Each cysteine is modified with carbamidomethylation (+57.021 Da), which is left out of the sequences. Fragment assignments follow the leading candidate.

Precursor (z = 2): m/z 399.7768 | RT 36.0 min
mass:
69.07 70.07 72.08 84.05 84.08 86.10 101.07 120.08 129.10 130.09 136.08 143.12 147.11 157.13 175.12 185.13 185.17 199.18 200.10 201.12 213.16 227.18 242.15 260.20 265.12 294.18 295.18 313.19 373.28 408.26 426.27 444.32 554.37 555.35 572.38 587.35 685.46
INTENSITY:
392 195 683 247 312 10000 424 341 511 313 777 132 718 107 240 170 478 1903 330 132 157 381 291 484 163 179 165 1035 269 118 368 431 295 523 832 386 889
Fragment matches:
immonium L/I	86.10
a2	199.18
int. LQA	313.19
y6	685.46
y5	572.38
y1	147.11
y5-NH3	555.35
y1-H2O	129.10
y2	260.20
y4	444.32
immonium Q	101.07
b2	227.18
b4	426.27
int. QA	200.10
y1-NH3	130.09
immonium K-NH3	84.08
int. LQ	242.15
y3	373.28
immonium Q-NH3	84.05
int. AL	185.13
b4-H2O	408.26
int. AL-CO	157.13
Peptide matches:
1) ILQALLK [secure, 99%]
Modifications: none
Elemental formula: C38H71N9O9
Calculated monoisotopic mass: 797.5375 Da
Mass error: +2.0 ppm
Matched intensity: 81%
Bond coverage: 6 of 6
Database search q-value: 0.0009
Precursor neutral mass: 797.539 Da
Order taken from the database: none

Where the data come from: Digestion was done with trypsin. The fragmentation method was HCD.